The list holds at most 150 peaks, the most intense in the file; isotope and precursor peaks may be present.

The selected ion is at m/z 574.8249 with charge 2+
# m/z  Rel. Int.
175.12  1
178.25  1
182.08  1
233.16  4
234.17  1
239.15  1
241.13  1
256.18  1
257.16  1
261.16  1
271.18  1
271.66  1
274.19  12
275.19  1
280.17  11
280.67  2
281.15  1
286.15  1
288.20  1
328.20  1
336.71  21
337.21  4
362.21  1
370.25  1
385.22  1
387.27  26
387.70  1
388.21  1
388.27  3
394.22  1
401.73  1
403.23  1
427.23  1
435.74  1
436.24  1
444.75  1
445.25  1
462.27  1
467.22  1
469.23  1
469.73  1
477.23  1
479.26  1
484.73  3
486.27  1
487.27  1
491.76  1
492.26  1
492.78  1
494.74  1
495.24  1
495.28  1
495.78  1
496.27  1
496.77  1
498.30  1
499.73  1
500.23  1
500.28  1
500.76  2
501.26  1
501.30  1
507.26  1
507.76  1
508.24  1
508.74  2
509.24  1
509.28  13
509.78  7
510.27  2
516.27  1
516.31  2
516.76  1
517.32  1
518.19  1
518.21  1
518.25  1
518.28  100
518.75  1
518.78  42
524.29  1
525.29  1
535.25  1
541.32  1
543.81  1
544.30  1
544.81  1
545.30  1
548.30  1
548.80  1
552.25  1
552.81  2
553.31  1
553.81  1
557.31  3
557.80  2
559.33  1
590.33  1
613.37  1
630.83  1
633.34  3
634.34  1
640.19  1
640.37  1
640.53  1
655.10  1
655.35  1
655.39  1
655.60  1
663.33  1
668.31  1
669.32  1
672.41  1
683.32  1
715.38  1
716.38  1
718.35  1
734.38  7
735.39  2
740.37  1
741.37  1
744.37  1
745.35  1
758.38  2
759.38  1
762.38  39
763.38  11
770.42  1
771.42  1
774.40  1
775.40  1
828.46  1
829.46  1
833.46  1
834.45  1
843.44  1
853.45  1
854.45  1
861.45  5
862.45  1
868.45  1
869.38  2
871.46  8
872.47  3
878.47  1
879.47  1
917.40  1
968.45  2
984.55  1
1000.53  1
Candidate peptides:
- FLTDREVRL (high)
Calculated monoisotopic mass: 1147.6350 Da; Bond coverage: 8 of 8; Order taken from the database: none
Fragment annotation:
mz,ion
233.16,a2
234.17,a2 iso1
256.18,int VR
261.16,b2
271.18,y2-17
286.15,int RE
288.20,y2
328.20,y5-17(2+)
336.71,y5(2+)
337.21,y5(2+) iso1
362.21,b3
370.25,y3-17
385.22,y6-18(2+)
387.27,y3
388.27,y3 iso1
394.22,y6(2+)
435.74,y7-18(2+)
436.24,y7-17(2+)
444.75,y7(2+)
445.25,y7(2+) iso1
477.23,b4
486.27,int LTDR
487.27,int LTDR iso1
492.78,y8-17(2+)
498.30,y4-18
500.76,b8-17(2+)
501.30,y8(2+)
509.28,b8(2+)
509.78,b8(2+) iso1
516.31,y4
517.32,y4 iso1
541.32,int REVR
633.34,b5
634.34,b5 iso1
655.39,y5-17
672.41,y5
734.38,a6
735.39,a6 iso1
744.37,b6-18
745.35,b6-17
762.38,b6
763.38,b6 iso1
770.42,y6-17
771.42,y6-17 iso1
833.46,a7
834.45,a7 iso1
843.44,b7-18
861.45,b7
862.45,b7 iso1
871.46,y7-17
872.47,y7-17 iso1
984.55,y8-17
1000.53,b8-17
Probably mixed in: M[Oxidation]PPQNVGEVY, 2+, precursor 575.27. Ions: y1 182.08, y2 281.15, y4 467.22, b6 683.32, b8 869.38, b9 968.45

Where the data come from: The biological source of the sample is Homo sapiens. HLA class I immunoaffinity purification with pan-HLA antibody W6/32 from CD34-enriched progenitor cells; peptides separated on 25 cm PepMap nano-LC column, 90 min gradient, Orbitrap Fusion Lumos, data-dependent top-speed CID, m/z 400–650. The sample: material: CD34-enriched hematopoietic progenitor cells from mobilized blood; clinical group: benign (no hematological malignancy); extract: HLA class I peptides (W6/32 immunoaffinity); method: nano-LC-MS/MS, Orbitrap Fusion Lumos, CID, positive. Protease treatment was omitted before the peptides were measured. Precursor fragmentation: CID.